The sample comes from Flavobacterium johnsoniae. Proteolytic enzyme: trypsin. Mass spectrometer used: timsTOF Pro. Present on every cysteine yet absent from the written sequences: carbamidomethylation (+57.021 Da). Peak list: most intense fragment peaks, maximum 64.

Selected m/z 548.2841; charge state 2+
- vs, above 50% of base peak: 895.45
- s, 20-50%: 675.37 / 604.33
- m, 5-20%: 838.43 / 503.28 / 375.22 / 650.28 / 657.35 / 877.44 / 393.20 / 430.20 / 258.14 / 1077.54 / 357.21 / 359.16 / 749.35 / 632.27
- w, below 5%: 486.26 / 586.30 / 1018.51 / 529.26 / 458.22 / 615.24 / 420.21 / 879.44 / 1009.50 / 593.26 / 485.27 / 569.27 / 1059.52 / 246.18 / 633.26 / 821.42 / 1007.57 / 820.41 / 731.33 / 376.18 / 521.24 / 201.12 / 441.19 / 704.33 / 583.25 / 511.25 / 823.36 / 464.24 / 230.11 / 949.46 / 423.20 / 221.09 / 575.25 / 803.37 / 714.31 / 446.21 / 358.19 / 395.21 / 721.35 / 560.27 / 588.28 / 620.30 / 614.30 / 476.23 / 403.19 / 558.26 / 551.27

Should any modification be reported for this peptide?
No.

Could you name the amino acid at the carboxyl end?
K, lysine.

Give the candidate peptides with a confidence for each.
SLGYATQEVK 99%

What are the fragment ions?
895.45 -> y8, 675.37 -> y6, 604.33 -> y5, 838.43 -> y7, 503.28 -> y4, 375.22 -> y3, 657.35 -> y6-H2O, 877.44 -> y8-H2O, 357.21 -> y3-H2O, 486.26 -> y4-NH3, 485.27 -> y4-H2O, 246.18 -> y2, 821.42 -> y7-H2O isotope, 820.41 -> y7-H2O, 704.33 -> b7-NH3, 230.11 -> int TQ, 949.46 -> b9, 221.09 -> int GY, 358.19 -> y3-NH3, 721.35 -> b7, 403.19 -> b4-H2O

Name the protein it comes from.
SusC/RagA family protein (BKM63_03350, A0A1J7BY85), residues 117 to 126 (not unique: other genes encoding it, 1).

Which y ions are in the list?
y2, y3, y4, y5, y6, y7 and y8.